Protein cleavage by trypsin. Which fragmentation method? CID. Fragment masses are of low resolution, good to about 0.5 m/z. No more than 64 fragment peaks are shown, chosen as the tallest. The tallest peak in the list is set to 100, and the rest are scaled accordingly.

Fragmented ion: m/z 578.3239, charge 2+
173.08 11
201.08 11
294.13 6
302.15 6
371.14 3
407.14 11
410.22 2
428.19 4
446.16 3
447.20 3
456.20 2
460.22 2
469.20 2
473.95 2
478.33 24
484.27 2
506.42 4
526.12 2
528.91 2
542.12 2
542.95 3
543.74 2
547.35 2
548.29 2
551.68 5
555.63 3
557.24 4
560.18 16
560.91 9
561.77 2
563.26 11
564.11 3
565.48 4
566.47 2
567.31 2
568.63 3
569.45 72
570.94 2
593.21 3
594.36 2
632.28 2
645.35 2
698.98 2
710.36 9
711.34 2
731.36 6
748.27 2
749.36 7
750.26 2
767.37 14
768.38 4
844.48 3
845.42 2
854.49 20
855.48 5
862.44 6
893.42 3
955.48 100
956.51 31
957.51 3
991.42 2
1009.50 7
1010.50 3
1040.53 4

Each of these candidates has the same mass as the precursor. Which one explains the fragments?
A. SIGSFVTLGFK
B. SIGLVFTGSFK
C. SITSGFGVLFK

Selected: C, SITSGFGVLFK.

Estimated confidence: high, 99%
Peak annotations:
a2 173.08
b2 201.08
y2 294.13
b3 302.15
b4-H2O 371.14
y3 407.14
b5-H2O 428.19
b5 446.16
y9++ 478.33
y4 506.42
y5 563.26
y5 M+1 564.11
parent-H2O++ 569.45
b6 593.21
b7-H2O 632.28
y6 710.36
y6 M+1 711.34
b8-H2O 731.36
b8 749.36
b8 M+1 750.26
y7 767.37
y7 M+1 768.38
b9-H2O 844.48
y8 854.49
y8 M+1 855.48
b9 862.44
y9 955.48
y9 M+1 956.51
b10 1009.50
b10 M+1 1010.50